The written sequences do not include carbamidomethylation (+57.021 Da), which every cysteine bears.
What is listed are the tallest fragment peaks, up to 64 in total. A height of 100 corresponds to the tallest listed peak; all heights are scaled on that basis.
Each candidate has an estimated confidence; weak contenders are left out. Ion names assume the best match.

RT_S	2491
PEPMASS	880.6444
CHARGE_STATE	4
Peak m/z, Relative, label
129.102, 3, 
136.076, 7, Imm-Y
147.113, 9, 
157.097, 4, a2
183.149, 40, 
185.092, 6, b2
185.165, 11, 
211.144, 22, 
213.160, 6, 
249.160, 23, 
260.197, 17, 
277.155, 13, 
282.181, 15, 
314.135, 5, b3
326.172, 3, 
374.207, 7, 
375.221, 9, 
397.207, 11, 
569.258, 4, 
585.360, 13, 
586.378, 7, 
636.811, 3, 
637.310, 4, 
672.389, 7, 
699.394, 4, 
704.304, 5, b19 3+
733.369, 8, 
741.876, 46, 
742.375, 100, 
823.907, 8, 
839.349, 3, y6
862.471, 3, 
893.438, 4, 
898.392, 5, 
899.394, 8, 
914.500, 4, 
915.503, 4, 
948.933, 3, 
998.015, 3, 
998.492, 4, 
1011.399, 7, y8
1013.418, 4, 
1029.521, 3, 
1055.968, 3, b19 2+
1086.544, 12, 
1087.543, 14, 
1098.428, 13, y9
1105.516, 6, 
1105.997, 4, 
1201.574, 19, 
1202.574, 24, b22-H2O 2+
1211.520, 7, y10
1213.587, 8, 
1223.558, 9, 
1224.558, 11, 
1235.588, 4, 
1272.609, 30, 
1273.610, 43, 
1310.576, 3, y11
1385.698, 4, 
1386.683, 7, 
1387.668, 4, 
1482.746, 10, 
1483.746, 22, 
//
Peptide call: SPEPGQTWTHEVFSSHSSEVVLSGDDEEYQR (fairly high)
PTMs: none
Theoretical neutral mass: 3518.5498 Da
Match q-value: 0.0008
From protein: AHNAK nucleoprotein (AHNAK, A0A3Q1NE82)
Residues: 94-124
Measured neutral mass: 3518.548 Da
Stretches of unproven order: S1-P2, P4-E19, G24-D25, D26-R31

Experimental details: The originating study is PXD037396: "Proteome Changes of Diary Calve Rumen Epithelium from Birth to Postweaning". The biological material was derived from Bos taurus. Conditions of this sample: strain: Holstein; material: rumen epithelium. The proteins had been digested by trypsin. Instrument used: Q Exactive HF. Fragmentation used: HCD.